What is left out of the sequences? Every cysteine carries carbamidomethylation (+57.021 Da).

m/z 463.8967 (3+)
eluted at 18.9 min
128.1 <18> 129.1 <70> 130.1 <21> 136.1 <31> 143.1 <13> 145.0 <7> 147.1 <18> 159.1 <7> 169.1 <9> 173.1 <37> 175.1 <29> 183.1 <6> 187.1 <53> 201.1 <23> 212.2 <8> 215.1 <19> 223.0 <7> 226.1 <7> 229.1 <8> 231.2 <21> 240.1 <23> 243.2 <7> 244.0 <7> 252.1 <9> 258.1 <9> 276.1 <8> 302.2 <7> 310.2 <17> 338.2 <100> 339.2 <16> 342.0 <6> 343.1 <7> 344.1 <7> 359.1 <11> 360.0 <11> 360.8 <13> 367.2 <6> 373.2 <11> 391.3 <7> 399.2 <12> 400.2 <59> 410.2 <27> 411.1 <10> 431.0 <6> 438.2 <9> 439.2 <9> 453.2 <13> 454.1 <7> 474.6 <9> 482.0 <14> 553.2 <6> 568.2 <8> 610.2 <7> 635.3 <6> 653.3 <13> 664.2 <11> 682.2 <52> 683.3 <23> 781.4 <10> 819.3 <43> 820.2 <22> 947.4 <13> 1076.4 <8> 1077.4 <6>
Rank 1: VTIEKHNDDYR (0.99)
PTMs: none
Formula: C59H92N18O21
Monoisotopic mass: 1388.6684 Da
Share of listed intensity explained: 42%
Protein match: Uncharacterized isomerase YddE (yddE, P37757)
Location: 105-115
Residues whose order the peaks leave open: none
Interpreted peaks: 175.1 = y1; 338.2 = y2; 453.2 = y3; 568.2 = y4; 682.2 = y5; 819.3 = y6; 410.2 = y6++; 947.4 = y7; 474.6 = y7++; 1076.4 = y8; 431.0 = y10+++; 201.1 = b2; 183.1 = b2-H2O; 173.1 = a2; 136.1 = imm Y; 683.3 = y5 isotope; 820.2 = y6 isotope; 1077.4 = y8 isotope

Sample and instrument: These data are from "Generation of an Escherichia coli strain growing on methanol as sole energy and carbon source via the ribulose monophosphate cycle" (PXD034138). The material is from Escherichia coli. Experimental condition: material: cells. Cleavage enzyme: trypsin. The instrument was Orbitrap Fusion Lumos. The fragment scans are low resolution (about ±0.5 m/z).